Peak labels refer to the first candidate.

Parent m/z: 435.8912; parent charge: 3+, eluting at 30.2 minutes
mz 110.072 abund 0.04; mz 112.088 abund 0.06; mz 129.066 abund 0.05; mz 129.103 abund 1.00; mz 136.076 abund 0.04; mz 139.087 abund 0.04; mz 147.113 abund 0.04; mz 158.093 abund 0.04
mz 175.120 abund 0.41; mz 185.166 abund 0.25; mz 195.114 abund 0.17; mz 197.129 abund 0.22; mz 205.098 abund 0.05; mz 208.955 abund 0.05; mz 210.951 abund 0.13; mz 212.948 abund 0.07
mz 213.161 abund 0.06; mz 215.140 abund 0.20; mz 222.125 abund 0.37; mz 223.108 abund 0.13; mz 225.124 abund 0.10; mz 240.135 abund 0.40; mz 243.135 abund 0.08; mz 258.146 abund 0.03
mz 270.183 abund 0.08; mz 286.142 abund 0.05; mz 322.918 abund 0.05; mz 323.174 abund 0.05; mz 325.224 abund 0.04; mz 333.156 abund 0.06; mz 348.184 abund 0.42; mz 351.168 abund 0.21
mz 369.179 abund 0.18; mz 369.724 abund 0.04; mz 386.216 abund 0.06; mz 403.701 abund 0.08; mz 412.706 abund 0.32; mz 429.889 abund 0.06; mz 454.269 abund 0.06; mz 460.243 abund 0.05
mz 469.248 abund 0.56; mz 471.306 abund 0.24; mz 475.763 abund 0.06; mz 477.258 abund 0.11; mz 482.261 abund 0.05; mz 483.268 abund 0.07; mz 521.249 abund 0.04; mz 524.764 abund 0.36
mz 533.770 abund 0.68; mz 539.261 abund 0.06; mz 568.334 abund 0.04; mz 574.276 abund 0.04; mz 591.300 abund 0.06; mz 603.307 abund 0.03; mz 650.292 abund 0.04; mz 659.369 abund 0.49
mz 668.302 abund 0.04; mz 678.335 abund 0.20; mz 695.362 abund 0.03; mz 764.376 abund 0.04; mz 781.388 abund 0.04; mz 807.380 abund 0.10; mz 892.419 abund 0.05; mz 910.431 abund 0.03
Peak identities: {"112.088": "imm R-NH3", "136.076": "imm Y", "158.093": "y1-NH3", "175.120": "y1", "215.140": "internal-EL-CO", "222.125": "b2-H2O", "223.108": "b2-NH3", "225.124": "internal-EL-H2O", "240.135": "b2", "243.135": "internal-EL", "258.146": "internal-KE", "348.184": "y5 2+", "351.168": "b3-H2O", "369.179": "b3", "403.701": "y6-H2O 2+", "412.706": "y6 2+", "429.889": "precursor-H2O 3+", "454.269": "a4", "460.243": "y7-H2O 2+", "469.248": "y7 2+", "477.258": "y3-NH3", "482.261": "b4", "521.249": "internal-SNYR", "524.764": "y8-H2O 2+", "533.770": "y8 2+", "591.300": "y4-NH3", "678.335": "y5-NH3", "695.362": "y5", "807.380": "y6-NH3"}
Likeliest peptide: (pyro)-QKELESNYRR
Certainty: very high
Alternatives: -
Explained intensity: 58%
Cleavages seen: 5 of 9
From protein: Protein OS-9 (OS9, Q13438)
Species: Homo sapiens
Residues the ladder does not order: Q1-K2, S6-R9

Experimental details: This one is from Homo sapiens. Enzymatic digestion was performed using trypsin. The method of fragmentation was HCD.